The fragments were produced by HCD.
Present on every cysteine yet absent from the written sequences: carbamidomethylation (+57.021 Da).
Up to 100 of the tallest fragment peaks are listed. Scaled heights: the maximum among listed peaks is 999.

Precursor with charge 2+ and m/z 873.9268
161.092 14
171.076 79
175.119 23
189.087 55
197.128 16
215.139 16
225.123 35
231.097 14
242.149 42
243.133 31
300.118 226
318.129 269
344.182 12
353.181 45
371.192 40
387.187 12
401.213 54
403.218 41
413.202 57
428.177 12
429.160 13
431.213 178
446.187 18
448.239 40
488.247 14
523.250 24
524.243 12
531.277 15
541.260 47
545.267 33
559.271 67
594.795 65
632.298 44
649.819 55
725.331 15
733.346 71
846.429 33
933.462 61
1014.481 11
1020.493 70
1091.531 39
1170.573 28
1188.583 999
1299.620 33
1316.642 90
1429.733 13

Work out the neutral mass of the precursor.
1745.839 Da, calculated as (m/z − 1.00728) × 2.

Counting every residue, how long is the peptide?
Residue count: 17.

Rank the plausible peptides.
STELQPASSLTSGSPER
Match confidence: high

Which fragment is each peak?
- y1, 175.12
- y3, 401.21
- y4, 488.25
- y5, 545.27
- y6, 632.30
- y7, 733.35
- y8, 846.43
- y9, 933.46
- y10, 1020.49
- y11, 1091.53
- y12, 1188.58
- y12^2, 594.80
- y13, 1316.64
- y14, 1429.73
- b2, 189.09
- b3, 318.13
- b4, 431.21
- b5, 559.27
- y12-H2O, 1170.57
- y13-NH3, 1299.62
- y13-H2O^2, 649.82
- b2-H2O, 171.08
- b3-H2O, 300.12
- b4-H2O, 413.20
- b5-H2O, 541.26
- a2, 161.09
- a4, 403.22
- a5, 531.28
- internal LT-H2O, 197.13
- internal LT, 215.14
- internal EL-H2O, 225.12
- internal TE, 231.10
- internal LQ, 242.15
- internal EL, 243.13
- internal TEL, 344.18
- internal ELQ-H2O, 353.18
- internal ELQ, 371.19

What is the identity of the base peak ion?
The ion y12 accounts for m/z 1188.583: the last 12 residues (PASSLTSGSPER), charge 1+.